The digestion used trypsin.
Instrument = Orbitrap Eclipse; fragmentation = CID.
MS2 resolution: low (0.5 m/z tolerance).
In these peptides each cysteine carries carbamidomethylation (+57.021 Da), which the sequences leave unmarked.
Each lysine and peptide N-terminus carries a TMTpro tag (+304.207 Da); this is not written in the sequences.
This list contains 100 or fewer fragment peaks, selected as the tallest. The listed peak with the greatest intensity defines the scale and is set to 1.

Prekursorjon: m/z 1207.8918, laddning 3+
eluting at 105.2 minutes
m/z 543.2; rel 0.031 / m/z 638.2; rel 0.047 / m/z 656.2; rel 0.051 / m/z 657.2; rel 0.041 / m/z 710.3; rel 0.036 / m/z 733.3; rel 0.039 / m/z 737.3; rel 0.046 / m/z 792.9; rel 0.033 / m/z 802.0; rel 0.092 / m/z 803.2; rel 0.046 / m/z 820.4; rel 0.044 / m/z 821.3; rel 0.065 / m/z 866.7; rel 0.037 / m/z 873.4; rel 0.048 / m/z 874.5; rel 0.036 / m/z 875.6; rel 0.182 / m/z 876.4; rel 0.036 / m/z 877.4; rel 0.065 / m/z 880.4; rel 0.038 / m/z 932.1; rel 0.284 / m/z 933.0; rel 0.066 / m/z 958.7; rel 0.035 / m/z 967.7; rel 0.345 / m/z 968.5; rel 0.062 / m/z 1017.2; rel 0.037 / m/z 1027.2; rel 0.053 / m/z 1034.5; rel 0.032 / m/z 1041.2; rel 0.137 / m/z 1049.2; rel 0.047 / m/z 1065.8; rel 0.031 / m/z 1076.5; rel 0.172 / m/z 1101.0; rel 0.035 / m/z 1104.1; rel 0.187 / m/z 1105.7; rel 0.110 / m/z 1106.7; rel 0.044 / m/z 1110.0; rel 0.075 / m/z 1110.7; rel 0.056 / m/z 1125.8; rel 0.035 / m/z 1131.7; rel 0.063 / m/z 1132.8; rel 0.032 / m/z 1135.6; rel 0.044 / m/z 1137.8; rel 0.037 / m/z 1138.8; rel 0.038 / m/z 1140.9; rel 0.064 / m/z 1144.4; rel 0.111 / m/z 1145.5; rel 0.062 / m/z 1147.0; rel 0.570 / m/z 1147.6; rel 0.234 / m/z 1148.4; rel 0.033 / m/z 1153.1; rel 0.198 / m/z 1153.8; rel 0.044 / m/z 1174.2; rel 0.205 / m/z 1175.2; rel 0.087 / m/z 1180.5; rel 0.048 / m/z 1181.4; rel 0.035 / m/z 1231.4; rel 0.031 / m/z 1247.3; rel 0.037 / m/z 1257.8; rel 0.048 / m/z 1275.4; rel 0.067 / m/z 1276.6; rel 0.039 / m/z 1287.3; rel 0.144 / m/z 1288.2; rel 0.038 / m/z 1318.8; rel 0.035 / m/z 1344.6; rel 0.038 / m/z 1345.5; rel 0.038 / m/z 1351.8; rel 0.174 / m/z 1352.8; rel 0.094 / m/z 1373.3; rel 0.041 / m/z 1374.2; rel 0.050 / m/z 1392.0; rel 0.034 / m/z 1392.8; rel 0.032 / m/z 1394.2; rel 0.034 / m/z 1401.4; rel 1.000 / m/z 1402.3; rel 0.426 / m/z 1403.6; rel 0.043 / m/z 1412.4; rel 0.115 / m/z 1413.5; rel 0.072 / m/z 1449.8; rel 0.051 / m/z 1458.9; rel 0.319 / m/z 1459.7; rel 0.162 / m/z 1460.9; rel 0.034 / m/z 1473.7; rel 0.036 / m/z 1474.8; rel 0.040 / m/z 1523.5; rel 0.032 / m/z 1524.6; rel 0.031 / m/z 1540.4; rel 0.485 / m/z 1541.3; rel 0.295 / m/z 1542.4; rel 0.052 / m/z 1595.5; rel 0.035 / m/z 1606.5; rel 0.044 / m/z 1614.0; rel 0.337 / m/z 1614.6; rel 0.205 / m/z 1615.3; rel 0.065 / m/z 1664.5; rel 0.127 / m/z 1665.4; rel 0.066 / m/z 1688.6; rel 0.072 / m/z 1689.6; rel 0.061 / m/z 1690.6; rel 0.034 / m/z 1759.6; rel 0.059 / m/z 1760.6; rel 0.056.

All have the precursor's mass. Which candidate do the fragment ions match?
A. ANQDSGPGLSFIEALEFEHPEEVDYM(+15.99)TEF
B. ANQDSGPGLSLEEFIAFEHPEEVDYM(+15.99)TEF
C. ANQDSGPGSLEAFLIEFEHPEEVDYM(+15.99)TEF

B, which is ANQDSGPGLSLEEFIAFEHPEEVDYM(+15.99)TEF.

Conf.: 0.99
Ion assignments: 1401.4 b23(2+) or y24(2+), 1540.4 b25(2+), 967.7 b16(2+), 1614.0 b26(2+), 1458.9 b24(2+), 932.1 b15(2+), 1174.2 b19(2+), 1614.6 y28-H2O(2+), 875.6 b14(2+), 1351.8 b22(2+), 1287.3 b21(2+), 1041.2 b17(2+), 1664.5 b27(2+), 1412.4 y11, 1144.4 b9, 1105.7 b18(2+), 802.0 b13(2+), 1688.6 y13, 1413.5 y11 iso1, 1275.4 y10, 821.3 y6, 877.4 b6, 1145.5 b9 iso1, 1689.6 y13 iso1, 1759.6 y14, 1760.6 y14 iso1, 1049.2 y8, 820.4 b5, 1474.8 b12 iso1, 733.3 b4, 1344.6 b11, 880.4 y14(2+), 1345.5 b11 iso1, 1473.7 b12, 1523.5 y12-H2O, 543.2 y4, 1231.4 b10, 1524.6 y12-H2O iso1